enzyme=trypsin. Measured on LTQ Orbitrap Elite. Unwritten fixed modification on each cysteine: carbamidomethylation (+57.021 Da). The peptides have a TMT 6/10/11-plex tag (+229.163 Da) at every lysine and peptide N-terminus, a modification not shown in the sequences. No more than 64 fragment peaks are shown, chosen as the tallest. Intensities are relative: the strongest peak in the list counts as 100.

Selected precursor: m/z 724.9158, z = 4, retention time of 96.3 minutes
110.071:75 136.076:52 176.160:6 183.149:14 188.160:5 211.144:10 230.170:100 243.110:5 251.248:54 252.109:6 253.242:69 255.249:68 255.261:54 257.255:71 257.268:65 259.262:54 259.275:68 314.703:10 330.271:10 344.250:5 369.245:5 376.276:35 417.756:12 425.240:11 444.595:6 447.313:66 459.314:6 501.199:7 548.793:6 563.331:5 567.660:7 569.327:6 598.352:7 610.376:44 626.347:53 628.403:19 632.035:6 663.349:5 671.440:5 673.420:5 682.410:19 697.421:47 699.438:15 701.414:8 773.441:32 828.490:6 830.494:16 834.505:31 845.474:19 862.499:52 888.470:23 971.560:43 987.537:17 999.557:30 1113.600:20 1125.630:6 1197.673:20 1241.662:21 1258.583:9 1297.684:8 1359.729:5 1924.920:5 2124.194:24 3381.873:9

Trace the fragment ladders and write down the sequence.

The precursor has m/z 724.9158 and charge 4+, which gives a neutral mass of 2895.634 Da.

From a start of water plus a proton (19.018), the y ions read from the C-terminal end:
y1 376.276: +357.258 = K(+229.16)
y2 447.313: +71.037 = A
y3 610.376: +163.063 = Y
y4 773.441: +163.065 = Y
y5 888.470: +115.029 = D
y6 987.537: +99.067 = V
y8 1197.673: +210.136 = tentatively L/I + P, order unknown
Between the last y ion and the whole peptide (MH+): 1698.97 = a gap, left open

b series, N-terminal end first, starting from the mass of a proton (1.007):
b(n) 628.403: +627.396 = a gap, left open
b(n) 699.438: +71.035 = A
b(n) 862.499: +163.061 = Y
b(n) 999.557: +137.058 = H
b(n) 1113.600: +114.043 = N
b(n) 1241.662: +128.062 = Q
b(n) 2124.194: +882.532 = a gap, left open

The complement of y 1197.673 lies 458.31 from b 1241.662: tentatively K(+229.16) + T, order unknown

The steps fix <gap 627.396>AYHNQ<gap 458.31><gap 210.136>VDYYAK, where a mass stands for residues that they leave open.

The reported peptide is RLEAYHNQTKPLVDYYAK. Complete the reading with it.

- (tmt)-RLE: calculated 627.391, observed 627.396
- TK(tmt): calculated 458.306, observed 458.31
- PL: calculated 210.137, observed 210.136
Total: 2895.622 Da calculated, 2895.634 Da from the precursor.

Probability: 0.99
Peak identities:
110.071 imm. H
136.076 imm. Y
230.170 tag ion
314.703 b3^2
376.276 y1
425.240 int(PLVD)
447.313 y2
548.793 b7-17^2
610.376 y3
628.403 b3
663.349 b9-17^2
671.440 a4
682.410 b4-17
699.438 b4
701.414 int(NQTK)
773.441 y4
828.490 y10^2
834.505 a5
845.474 b5-17
862.499 b5
888.470 y5
971.560 a6
987.537 y6
999.557 b6
1113.600 b7
1197.673 y8
1241.662 b8
2124.194 b14